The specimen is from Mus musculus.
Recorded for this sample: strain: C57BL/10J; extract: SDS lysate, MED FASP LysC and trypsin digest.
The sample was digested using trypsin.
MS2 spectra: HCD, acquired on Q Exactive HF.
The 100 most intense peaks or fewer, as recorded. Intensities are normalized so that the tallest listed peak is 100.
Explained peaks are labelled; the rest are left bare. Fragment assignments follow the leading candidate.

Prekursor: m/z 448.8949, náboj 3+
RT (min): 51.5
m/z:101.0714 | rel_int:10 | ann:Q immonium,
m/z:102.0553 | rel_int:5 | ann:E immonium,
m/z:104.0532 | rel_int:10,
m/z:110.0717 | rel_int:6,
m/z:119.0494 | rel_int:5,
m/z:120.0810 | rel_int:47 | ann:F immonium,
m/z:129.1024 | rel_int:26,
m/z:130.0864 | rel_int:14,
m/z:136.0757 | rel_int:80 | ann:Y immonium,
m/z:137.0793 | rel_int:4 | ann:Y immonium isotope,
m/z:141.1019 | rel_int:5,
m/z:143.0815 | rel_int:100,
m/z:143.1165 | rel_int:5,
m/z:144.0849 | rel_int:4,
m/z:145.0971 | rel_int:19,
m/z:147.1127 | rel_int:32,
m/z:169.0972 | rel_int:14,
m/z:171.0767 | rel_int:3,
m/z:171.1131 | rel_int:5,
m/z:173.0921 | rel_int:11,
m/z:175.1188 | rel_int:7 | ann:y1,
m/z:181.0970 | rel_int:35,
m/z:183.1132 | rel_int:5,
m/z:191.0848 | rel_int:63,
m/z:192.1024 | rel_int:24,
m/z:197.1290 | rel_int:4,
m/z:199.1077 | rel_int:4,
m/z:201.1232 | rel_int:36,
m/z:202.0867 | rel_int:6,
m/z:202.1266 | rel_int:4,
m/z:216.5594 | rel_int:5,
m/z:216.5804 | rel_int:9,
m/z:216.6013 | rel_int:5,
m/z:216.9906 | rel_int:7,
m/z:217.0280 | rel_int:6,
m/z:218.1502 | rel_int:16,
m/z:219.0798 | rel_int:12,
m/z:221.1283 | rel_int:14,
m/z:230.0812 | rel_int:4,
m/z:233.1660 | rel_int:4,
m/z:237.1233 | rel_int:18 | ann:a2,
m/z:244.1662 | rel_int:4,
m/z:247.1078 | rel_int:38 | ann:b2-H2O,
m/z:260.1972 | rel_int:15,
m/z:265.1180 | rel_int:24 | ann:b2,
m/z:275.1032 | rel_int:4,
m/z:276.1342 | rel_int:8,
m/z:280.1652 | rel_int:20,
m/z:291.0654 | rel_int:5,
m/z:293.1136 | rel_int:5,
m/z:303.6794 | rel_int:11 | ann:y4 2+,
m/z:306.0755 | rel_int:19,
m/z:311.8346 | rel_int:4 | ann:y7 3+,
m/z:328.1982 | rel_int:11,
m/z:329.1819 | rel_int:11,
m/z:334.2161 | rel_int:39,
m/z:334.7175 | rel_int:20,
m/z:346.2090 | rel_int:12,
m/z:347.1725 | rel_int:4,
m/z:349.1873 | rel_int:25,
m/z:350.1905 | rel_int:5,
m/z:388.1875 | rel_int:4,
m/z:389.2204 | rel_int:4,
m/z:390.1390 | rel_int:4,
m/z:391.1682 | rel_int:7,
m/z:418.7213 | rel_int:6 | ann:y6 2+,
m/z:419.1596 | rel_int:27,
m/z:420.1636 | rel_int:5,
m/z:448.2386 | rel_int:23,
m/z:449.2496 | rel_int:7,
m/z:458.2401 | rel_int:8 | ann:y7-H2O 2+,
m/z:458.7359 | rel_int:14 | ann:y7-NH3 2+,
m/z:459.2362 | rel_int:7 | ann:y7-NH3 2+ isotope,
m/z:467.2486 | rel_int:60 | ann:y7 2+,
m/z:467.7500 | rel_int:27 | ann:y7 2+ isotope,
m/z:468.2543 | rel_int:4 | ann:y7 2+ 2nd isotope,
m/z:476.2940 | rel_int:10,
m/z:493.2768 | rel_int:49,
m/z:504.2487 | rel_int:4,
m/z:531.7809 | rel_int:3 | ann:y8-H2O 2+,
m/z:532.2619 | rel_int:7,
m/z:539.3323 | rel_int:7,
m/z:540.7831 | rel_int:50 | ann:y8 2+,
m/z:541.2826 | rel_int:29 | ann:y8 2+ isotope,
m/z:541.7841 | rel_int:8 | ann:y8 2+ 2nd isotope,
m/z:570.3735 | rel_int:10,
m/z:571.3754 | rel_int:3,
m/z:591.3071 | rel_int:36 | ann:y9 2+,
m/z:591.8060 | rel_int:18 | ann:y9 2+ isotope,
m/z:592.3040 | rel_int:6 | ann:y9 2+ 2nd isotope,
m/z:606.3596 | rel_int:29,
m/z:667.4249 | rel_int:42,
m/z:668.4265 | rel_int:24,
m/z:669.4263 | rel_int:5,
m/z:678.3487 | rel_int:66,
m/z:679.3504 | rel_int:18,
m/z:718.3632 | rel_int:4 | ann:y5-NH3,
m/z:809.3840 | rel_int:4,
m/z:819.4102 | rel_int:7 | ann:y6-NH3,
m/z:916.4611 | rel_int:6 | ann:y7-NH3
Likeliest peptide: YTFPTEQRFR (99%)
Chemical formula: C62H89N17O17
Precursor mass error: +0.5 ppm